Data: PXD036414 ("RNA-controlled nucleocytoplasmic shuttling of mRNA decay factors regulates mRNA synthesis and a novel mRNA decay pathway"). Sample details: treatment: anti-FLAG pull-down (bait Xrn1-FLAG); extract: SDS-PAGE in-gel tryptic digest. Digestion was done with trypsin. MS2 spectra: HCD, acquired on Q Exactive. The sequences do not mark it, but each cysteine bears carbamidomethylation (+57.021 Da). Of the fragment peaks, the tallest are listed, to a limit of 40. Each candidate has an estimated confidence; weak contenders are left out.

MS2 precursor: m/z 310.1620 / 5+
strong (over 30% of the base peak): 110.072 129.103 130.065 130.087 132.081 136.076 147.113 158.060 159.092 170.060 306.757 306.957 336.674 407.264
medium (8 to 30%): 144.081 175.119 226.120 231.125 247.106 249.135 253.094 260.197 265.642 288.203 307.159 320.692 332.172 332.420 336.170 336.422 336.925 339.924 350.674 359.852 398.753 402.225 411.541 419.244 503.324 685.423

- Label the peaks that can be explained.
  147.113 (y1 +K), 260.197 (y2 +L), 503.324 (y4 +DK), 320.692 (y5++ +H), 402.225 (y6++ +Y), 411.541 (y9+++ +HEY), 129.103 (y1-H2O), 130.087 (y1-NH3), 306.757 (prec-NH3^5), 110.072 (imm. H), 136.076 (imm. Y), 159.092 (imm. W), 306.957 (prec-NH3^5 M+1), 307.159 (prec-NH3^5 M+2)

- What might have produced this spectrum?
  {"WKHEYYHDKLK": "very strong, 99%"}

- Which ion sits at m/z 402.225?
  That peak, m/z 402.225, is y6++: the last 6 residues (YHDKLK), charge 2+.

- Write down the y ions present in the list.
  y1, y2, y4, y5, y6 and y9.

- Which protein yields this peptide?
  5'-3' exoribonuclease 1 (XRN1, P22147), residues 511 to 521.

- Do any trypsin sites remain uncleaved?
  The count is 2, after K2 and K9.